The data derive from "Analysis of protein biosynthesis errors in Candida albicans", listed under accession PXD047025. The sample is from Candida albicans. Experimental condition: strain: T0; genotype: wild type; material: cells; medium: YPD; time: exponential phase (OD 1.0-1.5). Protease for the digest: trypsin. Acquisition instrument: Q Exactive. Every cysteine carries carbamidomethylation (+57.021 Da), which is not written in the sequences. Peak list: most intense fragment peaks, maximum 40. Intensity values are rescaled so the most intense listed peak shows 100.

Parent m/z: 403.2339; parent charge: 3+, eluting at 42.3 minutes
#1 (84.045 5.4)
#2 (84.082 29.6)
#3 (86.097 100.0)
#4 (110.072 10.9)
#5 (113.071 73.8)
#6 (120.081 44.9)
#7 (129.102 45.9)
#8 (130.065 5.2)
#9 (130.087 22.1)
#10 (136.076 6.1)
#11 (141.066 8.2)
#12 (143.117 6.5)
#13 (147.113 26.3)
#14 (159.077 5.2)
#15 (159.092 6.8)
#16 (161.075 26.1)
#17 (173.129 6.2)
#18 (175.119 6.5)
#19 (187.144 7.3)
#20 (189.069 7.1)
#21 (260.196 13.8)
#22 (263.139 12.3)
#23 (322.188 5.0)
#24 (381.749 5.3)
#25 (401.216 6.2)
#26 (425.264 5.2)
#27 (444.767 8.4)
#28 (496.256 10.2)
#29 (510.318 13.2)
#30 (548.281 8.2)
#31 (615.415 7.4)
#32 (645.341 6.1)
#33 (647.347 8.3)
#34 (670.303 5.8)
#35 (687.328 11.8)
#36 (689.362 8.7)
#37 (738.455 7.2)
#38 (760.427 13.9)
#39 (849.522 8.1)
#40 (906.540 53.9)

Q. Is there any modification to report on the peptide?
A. No.

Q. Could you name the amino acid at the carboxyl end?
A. K, lysine.

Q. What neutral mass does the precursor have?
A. 1206.680 Da, from (m/z − 1.00728) × 3.

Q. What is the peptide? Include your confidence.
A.
1. GMLGSFKQVIK | near certain, 99%

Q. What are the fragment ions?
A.
84.045	imm. Q-NH3
84.082	imm. K-NH3
86.097	imm. L/I
120.081	imm. F
129.102	y1-H2O
130.087	y1-NH3
147.113	y1
161.075	a2
189.069	b2
260.196	y2
381.749	y6++
425.264	y7++
444.767	y8-H2O++
510.318	y9++
615.415	y5
849.522	y7
906.540	y8